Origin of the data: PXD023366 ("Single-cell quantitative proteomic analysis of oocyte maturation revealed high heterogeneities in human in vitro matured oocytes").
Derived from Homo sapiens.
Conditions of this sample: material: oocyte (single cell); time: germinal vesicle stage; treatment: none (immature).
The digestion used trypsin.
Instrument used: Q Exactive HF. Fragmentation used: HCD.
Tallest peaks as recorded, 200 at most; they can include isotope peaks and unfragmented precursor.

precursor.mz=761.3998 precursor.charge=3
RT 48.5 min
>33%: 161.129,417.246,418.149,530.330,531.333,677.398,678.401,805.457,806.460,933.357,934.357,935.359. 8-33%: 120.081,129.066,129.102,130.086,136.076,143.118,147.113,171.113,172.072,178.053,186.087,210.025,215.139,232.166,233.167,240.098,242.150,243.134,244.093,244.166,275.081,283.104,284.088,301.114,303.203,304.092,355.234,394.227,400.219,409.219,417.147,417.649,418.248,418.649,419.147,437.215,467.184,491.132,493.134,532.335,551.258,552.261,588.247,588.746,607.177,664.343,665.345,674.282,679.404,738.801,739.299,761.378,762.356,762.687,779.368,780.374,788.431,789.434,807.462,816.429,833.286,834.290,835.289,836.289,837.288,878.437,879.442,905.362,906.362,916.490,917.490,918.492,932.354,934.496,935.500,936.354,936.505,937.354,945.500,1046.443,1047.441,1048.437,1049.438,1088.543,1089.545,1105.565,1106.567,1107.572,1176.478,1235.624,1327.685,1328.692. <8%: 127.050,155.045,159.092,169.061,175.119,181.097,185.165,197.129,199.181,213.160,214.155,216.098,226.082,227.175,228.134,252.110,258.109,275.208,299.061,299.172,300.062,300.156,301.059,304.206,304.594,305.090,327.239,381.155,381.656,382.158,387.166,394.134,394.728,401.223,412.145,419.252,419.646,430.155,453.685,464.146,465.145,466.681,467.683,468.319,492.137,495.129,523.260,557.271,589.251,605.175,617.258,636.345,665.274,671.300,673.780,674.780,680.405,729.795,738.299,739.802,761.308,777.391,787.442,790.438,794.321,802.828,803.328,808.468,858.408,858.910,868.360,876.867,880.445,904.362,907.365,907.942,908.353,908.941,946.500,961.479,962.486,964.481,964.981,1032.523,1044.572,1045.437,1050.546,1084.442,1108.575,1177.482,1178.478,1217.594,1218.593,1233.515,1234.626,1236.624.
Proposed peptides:
#1 GAILLVNC[+57.0215]NPADVGQQLEDKK 85%
Mods: carbamidomethylation on C8; Elemental formula: C97H164N28O33S; Theoretical neutral mass: 2281.1736 Da; Matched intensity: 9%; Bonds covered: 10 of 20; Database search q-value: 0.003; Protein: Inactive protein-arginine deiminase type-6 (PADI6, Q6TGC4); Residues: 156-176; Cleavage: one end was not made by the enzyme
What each peak is: y(1) +K = 147.113, y(2) +K = 275.208, y(8) = 945.500, y(9) +V = 1044.572, y(12) +PAD = 1327.685, y(12)^2 = 664.343, y(15)^2 +NC[+57.0215]N = 858.408, y(16)^2 +V = 907.942, y(17)^2 +L = 964.481, b(2) +GA = 129.066, b(3) +I = 242.150, b(4) +L = 355.234, b(5) +L = 468.319, y(1)-H2O = 129.102, y(1)-NH3 = 130.086, b(11)-NH3 = 1106.567, a(3) = 214.155, a(4) = 327.239, y(15)^2 13C = 858.910, y(8) 13C = 946.500, y(17)^2 13C = 964.981, b(11)-NH3 13C = 1107.572, b(11)-NH3 13C2 = 1108.575, y(12) 13C = 1328.692